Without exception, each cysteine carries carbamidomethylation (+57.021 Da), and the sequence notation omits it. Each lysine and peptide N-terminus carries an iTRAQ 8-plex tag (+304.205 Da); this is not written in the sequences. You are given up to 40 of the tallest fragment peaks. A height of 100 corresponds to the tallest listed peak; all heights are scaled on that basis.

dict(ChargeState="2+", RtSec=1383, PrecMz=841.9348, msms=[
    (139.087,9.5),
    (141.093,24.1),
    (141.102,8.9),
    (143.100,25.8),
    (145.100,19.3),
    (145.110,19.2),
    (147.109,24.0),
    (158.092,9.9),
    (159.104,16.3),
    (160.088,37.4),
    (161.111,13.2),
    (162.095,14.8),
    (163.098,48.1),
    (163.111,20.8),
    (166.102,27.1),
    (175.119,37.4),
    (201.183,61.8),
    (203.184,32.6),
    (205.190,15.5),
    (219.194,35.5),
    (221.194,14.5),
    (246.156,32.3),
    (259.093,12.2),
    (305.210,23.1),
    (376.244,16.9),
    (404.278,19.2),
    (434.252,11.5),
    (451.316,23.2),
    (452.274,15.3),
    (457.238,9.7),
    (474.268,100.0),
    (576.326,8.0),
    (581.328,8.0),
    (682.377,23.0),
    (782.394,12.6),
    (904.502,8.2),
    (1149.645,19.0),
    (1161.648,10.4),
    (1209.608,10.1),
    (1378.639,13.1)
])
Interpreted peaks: 474.27: y4+; 175.12: y1+; 305.21: cleaved tag; 452.27: b1+; 782.39: b4+; 1209.61: b8+; 158.09: y1-NH3+; 457.24: y4-NH3+
Suggested sequence: FSQDLAQDPTTR [highly likely]
Modified residues: only the fixed ones | Chemical formula: C65[13C]7H115N20[15N]O25 | Precursor error: -1.6 ppm | Bond coverage: 4 of 11 | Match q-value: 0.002 | From protein: Photosystem I P700 chlorophyll a apoprotein A2 (psaB, B0JUY1) | Location: 8-19 | Precursor neutral mass: 1681.855 Da | Residues whose order the peaks leave open: S2-D4, L5-D8, P9-T11

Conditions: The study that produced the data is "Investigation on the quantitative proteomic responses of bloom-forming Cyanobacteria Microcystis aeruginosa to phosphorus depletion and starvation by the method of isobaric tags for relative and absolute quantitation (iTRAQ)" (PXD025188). organism=Microcystis aeruginosa. Sample conditions: strain: FACHB-905; material: cells; medium: BG-11 with varied phosphorus; time: 7 days; mixed conditions: phosphorus 5.4 mg/L (2 replicates), 0.054 mg/L (3 replicates), 0 mg/L (3 replicates); fraction: SCX fraction 5. The protease used was trypsin. The peptide ions were fragmented by HCD; the mass spectrometer was Q Exactive HF.